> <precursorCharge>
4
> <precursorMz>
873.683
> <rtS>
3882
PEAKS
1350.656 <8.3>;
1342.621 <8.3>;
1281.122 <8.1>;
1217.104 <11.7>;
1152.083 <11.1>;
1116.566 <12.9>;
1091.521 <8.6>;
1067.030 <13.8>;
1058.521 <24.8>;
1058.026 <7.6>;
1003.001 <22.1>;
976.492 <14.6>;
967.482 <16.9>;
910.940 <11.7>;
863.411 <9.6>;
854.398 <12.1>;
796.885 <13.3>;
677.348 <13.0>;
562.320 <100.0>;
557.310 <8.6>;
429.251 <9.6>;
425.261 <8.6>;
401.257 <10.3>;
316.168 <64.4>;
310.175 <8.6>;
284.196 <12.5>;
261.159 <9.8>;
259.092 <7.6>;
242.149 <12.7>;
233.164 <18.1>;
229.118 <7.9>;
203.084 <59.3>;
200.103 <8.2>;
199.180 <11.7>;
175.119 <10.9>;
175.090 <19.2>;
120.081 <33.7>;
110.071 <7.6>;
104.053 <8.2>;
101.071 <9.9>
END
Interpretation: MALIQMGSVEEAVQALIDLHNHDLGEN(deam)HHLR (prob. 0.99)
Formula: C149H239N45O48S2; Share of listed intensity explained: 83%; Source protein: Polypyrimidine tract-binding protein 1 (PTBP1, P26599); Location: 519-549; Taxon: Homo sapiens; Order not fixed by the main ion series: M1-A2, M6-V9, L19-H20, N21-H22, G25-E26, H29-L30
Annotated peaks:
imm Q 101.07
imm M 104.05
imm H 110.07
a_2 175.09
y_1 175.12
internal QA 200.10
b_2 203.08
internal VE 229.12
internal IQ 242.15
internal EE 259.09
b_3 316.17
a_4 401.26
y_3 425.26
b_4 429.25
b_5 557.31
y_4 562.32
y_5 677.35
y_13^2 796.89
y_14^2 854.40
y_7 863.41
y_15^2 910.94
y_16^2 967.48
y_8 976.49
y_17^2 1003.00
y_18-H2O^2 1058.03
y_18-NH3^2 1058.52
y_18^2 1067.03
y_9 1091.52
y_19^2 1116.57
y_20^2 1152.08
y_22^2 1281.12
y_11 1342.62

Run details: The sample was taken from Homo sapiens. Sample conditions: strain: HEK293; material: cells; extract: total proteome; method: SILAC labelling; fraction: 02. The protein sample was treated with trypsin for digestion. Spectra were acquired by HCD fragmentation.